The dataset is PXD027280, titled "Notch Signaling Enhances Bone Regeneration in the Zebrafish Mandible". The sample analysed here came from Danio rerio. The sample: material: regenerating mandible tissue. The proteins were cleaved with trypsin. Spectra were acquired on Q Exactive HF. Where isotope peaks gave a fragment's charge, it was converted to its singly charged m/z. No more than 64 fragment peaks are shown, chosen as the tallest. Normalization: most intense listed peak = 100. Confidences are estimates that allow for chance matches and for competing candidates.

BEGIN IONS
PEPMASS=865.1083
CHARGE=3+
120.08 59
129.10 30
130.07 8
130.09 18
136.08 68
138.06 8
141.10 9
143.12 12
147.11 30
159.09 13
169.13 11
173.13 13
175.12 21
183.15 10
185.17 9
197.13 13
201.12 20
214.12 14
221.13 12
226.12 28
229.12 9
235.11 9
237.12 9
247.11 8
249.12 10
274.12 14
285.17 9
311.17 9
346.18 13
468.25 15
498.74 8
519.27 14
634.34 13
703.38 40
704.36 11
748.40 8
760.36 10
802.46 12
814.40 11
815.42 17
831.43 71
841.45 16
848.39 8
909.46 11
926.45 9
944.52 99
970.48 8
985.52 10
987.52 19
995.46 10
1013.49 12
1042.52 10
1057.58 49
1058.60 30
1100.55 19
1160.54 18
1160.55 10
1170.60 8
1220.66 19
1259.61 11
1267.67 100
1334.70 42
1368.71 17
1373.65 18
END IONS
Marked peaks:
- 175.12: y1
- 703.38: y6
- 831.43: y7
- 944.52: y8
- 1220.66: y10
- 1334.70: y11
- 985.52: y17++
- 285.17: b2
- 926.45: b9
- 1013.49: b10
- 1160.55: b11
- 1259.61: b12
- 1373.65: b13
- 814.40: y7-NH3
- 995.46: b10-H2O
- 760.36: b14-NH3++
- 214.12: internal VN
- 235.11: internal SF
- 120.08: imm F
- 136.08: imm Y
ID: QRPGQGSSQSFVNYLLQANLTER - firm, 99%
Calculated mass: 2592.3045 Da
Mass error: -0.5 ppm
Intensity explained: 43%
Precursor neutral mass: 2592.303 Da
Stretches of unproven order: Q1-R2, P3-G6, S7-Q9, Y14-L15, A18-E22